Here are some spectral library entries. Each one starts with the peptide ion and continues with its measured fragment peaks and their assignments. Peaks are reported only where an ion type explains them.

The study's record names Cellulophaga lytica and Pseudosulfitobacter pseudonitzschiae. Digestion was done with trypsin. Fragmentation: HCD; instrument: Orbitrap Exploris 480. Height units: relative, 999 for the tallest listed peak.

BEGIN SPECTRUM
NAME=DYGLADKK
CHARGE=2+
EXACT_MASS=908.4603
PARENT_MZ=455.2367
129.102 <606>(y1-H2O) 130.086 <149>(y1-NH3) 136.076 <348>(immonium Y) 147.113 <270>(y1) 251.103 <999>(a2)
275.209 <186>(y2) 279.097 <138>(b2) 300.157 <42>(LAD internal) 336.119 <154>(b3) 357.177 <68>(GLAD internal)
390.236 <83>(y3) 397.726 <141>(y7++) 461.273 <196>(y4) 574.357 <100>(y5) 613.370 <40>(y6-H2O)
631.378 <872>(y6)
END SPECTRUM
Assignment confidence: 0.99

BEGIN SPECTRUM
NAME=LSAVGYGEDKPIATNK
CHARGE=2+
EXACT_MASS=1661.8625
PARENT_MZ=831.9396
129.102 <124>(y1-H2O) 147.113 <64>(y1) 173.130 <58>(a2) 183.113 <119>(b2-H2O) 201.123 <88>(b2)
254.150 <582>(b3-H2O) 258.146 <60>(SAV internal) 261.156 <126>(y2) 272.161 <293>(b3) 315.168 <59>(SAVG internal)
343.234 <274>(a4) 345.179 <47>(y3-NH3) 362.204 <186>(y3) 371.229 <103>(b4) 400.258 <43>(a5)
428.256 <79>(b5) 433.241 <196>(y4) 536.790 <49>(y10++) 563.323 <53>(a6) 591.316 <61>(b6)
618.316 <132>(y11++) 626.352 <44>(y6-NH3) 643.378 <445>(y6) 646.828 <413>(y12++) 687.361 <43>(y13-H2O++)
696.363 <384>(y13++) 731.881 <311>(y14++) 771.476 <189>(y7) 775.399 <228>(y15++) 822.932 <195>(precursor-H2O++)
886.504 <142>(y8) 892.416 <49>(b9) 1015.544 <104>(y9) 1020.505 <46>(b10) 1054.559 <54>(y10-H2O)
1072.564 <680>(y10) 1230.641 <67>(b12) 1235.629 <295>(y11) 1274.641 <79>(y12-H2O) 1275.647 <91>(y12-H2O M+1)
1292.650 <999>(y12) 1301.683 <81>(b13) 1391.715 <135>(y13) 1462.768 <64>(y14)
END SPECTRUM
Assignment confidence: 0.99

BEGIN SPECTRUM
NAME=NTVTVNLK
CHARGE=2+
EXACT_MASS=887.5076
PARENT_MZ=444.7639
129.102 <263>(y1-H2O) 130.087 <75>(y1-NH3) 147.113 <182>(y1) 188.103 <340>(a2) 198.088 <118>(b2-H2O)
216.098 <259>(b2) 260.197 <154>(y2) 297.157 <75>(b3-H2O) 315.167 <149>(b3) 357.213 <86>(y3-NH3)
374.239 <235>(y3) 428.251 <262>(TVNL internal) 435.754 <115>(precursor-H2O++) 473.309 <226>(y4) 574.355 <999>(y5)
673.425 <648>(y6) 774.475 <78>(y7)
END SPECTRUM
Assignment confidence: 0.99

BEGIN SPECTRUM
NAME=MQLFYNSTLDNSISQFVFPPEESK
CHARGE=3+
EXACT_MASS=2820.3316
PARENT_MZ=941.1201
101.071 <26>(immonium Q) 104.053 <49>(immonium M) 120.081 <88>(immonium F) 129.102 <19>(y1-H2O) 147.113 <19>(y1)
201.125 <27>(SI internal) 216.099 <58>(SQ internal) 219.150 <32>(FV-CO internal) 234.146 <27>(y2) 243.081 <24>(b2-NH3)
247.146 <32>(FV internal) 260.106 <197>(b2) 324.155 <19>(PPE internal) 343.671 <18>(y6++) 373.190 <148>(b3)
417.206 <44>(y7++) 453.196 <44>(PPEE internal) 462.232 <24>(SQFV internal) 492.263 <42>(a4) 520.260 <80>(b4)
571.273 <23>(y5-H2O) 589.282 <99>(y5) 655.323 <19>(a5) 668.325 <54>(y6-H2O) 683.323 <47>(b5)
686.336 <999>(y6) 797.357 <36>(b6) 833.406 <381>(y7) 932.478 <174>(y8) 967.442 <18>(b8-H2O)
1079.531 <100>(y9) 1213.556 <21>(b10) 1294.635 <107>(y11) 1396.628 <50>(b12-H2O) 1414.625 <39>(b12)
END SPECTRUM
Assignment confidence: 0.99